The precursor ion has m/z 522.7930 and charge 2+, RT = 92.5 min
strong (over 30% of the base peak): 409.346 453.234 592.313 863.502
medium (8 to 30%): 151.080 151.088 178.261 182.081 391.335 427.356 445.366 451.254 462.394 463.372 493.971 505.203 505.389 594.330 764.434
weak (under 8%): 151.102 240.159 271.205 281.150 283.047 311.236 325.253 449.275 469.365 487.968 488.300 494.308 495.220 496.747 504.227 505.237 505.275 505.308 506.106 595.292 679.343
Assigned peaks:
y1 182.081
y2 281.150
y4 451.254
b5 594.330
b7 764.434
b8 863.502
Sequence: FLYGLGLVY, high
Modifications: none; Precursor error: +2.2 ppm; Bond coverage: 3 of 8; Order not fixed by the main ion series: F1-L5, G6-L7

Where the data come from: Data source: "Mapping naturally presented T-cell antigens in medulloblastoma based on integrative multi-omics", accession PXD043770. Sample species: Homo sapiens. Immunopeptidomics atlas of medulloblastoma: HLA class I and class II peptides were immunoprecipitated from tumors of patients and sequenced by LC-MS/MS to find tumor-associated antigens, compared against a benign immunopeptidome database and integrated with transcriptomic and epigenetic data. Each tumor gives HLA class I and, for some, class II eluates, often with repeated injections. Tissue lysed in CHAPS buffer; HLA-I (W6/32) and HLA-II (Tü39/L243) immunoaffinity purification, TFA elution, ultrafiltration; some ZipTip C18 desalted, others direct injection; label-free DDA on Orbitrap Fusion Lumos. The sample: material: brain tumor tissue; clinical group: medulloblastoma; extract: HLA class I immunoprecipitation (W6/32). No protease was used to prepare these peptides. Spectra were acquired by CID fragmentation; the instrument was Orbitrap Fusion Lumos.